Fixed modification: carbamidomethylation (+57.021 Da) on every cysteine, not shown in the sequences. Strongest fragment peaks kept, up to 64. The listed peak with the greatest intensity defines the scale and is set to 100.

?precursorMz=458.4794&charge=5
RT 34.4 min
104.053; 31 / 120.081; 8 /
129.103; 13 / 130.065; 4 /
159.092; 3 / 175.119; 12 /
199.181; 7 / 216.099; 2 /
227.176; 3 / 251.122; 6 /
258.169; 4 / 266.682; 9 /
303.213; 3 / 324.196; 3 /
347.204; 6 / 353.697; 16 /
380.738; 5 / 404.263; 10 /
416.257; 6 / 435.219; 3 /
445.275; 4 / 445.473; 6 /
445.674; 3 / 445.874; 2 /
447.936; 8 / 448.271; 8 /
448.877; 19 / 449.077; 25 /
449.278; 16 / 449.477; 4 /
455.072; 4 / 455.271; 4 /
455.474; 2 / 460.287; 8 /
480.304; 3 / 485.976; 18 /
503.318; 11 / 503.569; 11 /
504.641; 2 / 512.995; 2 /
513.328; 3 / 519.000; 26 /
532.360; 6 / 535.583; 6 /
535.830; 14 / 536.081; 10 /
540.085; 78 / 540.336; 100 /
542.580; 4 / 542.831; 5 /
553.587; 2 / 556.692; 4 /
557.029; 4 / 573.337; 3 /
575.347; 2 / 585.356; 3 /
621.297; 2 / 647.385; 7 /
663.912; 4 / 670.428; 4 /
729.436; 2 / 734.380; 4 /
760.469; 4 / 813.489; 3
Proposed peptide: MFRWLVLRINKALDKTKR, high, 99%
Modifications: none | Chemical formula: C105H178N32O23S | Monoisotopic mass: 2287.3463 Da | Precursor error: +6.2 ppm | Intensity explained: 32% | Protein's organism: Homo sapiens | Observed mass: 2287.361 Da | Order taken from the database: M1-R3, L7-N10
Labelled peaks:
M immonium	104.053
F immonium	120.081
W immonium	159.092
y1	175.119
a2	251.122
y4-NH3++	258.169
y4++	266.682
y2	303.213
y5++	324.196
y6++	380.738
y3	404.263
y7++	416.257
b3	435.219
parent-NH3^5	455.072
parent-NH3^5 M+1	455.271
parent-NH3^5 M+2	455.474
y8++	480.304
y12+++	485.976
y13+++	519.000
y4	532.360
y14+++	556.692
y14+++ M+1	557.029
y10-NH3++	585.356
b4	621.297
y5	647.385
b11++	729.436
b5	734.380
y6	760.469
y7-H2O	813.489

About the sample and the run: The sample was sourced from Homo sapiens. Recorded for this sample: strain: HUVEC; material: endothelial cell lysate immunoprecipitate; treatment: VEGF; time: 60 min; extract: control IP (mouse IgG); method: nanoLC-MS/MS Q Exactive, label-free DDA. The protease here was trypsin. The fragmentation method was HCD.